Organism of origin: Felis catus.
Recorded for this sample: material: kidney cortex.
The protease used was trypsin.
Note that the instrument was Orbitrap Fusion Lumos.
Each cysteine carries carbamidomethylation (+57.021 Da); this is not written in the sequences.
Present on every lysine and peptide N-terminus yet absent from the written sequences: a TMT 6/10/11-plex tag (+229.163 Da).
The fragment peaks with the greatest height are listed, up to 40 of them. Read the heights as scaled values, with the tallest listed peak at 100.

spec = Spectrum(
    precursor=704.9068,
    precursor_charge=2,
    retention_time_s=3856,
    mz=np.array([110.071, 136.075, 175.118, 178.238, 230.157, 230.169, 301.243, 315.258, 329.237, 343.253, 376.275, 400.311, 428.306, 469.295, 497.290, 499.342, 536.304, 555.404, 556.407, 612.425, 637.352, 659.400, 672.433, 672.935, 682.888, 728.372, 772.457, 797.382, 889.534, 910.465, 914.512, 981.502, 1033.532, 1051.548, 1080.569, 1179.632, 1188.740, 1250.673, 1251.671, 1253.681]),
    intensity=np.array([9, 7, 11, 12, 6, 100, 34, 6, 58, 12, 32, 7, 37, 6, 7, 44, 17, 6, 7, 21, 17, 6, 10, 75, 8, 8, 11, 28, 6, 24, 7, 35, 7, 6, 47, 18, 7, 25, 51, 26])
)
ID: VVALCTCK, 99%
Formula: C55[13C]8H111N13[15N]2O16S2
Monoisotopic mass: 1407.7984 Da
Error: +0.5 ppm
Share of listed intensity explained: 60%
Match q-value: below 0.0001
Precursor neutral mass: 1407.799 Da
Order taken from the database: none
Annotation: 230.169 whole tag, 301.243 a1, 329.237 b1, 376.275 y1, 400.311 a2, 428.306 b2, 499.342 b3, 536.304 y2, 612.425 b4, 637.352 y3, 772.457 b5, 797.382 y4, 910.465 y5, 981.502 y6, 1033.532 b7, 1080.569 y7